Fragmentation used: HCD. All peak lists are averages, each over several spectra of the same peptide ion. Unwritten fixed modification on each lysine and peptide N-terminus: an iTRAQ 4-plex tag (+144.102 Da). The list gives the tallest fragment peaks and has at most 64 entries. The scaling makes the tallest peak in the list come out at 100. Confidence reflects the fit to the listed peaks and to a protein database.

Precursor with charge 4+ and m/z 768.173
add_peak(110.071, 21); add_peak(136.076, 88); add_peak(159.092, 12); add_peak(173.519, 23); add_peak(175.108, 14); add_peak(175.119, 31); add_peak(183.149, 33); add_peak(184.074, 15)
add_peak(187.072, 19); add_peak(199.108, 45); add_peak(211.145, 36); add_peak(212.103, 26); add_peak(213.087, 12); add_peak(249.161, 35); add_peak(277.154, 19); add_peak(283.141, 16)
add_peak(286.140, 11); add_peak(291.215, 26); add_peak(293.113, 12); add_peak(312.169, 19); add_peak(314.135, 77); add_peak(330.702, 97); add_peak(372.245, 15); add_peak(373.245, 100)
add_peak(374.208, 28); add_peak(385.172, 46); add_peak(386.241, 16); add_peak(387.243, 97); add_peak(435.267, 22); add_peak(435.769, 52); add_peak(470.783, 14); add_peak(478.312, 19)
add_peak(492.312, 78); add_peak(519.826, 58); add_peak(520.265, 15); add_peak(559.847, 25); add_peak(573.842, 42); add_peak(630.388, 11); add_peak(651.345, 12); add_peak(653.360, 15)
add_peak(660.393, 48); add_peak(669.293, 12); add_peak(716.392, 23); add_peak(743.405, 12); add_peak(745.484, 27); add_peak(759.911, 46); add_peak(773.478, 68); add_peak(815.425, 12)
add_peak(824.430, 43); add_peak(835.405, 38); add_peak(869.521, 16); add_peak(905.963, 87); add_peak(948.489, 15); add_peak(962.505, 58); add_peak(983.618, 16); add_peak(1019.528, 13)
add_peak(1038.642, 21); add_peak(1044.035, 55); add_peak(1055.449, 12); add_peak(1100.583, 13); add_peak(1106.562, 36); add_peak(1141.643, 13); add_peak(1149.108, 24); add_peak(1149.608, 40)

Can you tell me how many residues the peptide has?
Number of residues: 21.

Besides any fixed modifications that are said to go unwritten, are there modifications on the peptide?
No reportable modification.

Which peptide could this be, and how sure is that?
KENIPLYLYESFMDKLYTTIR, 0.99

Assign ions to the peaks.
y1 175.119
y5 653.360
y7 1038.642
y7++ 519.826
y10++ 716.392
y11++ 759.911
y12++ 824.430
y13++ 905.963
y14++ 962.505
y15++ 1044.035
y16++ 1100.583
y17++ 1149.108
b3 660.393
b3++ 330.702
b4 773.478
b4++ 387.243
b5++ 435.769
b6 983.618
b6++ 492.312
b7++ 573.842
b8++ 630.388
y12-H2O++ 815.425
a4 745.484
internal IP-CO 183.149
internal IP 211.145
internal LY-CO 249.161
internal LY 277.154
internal YE 293.113
internal PLY 374.208
immonium Y 136.076
y17++ isotope 1149.608

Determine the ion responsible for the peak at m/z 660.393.
m/z 660.393 is due to b3, that is, the first 3 residues (KEN), charge 1+.

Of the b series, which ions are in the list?
b3, b4, b5, b6, b7 and b8.

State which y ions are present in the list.
y1, y5, y7, y10, y11, y12, y13, y14, y15, y16 and y17.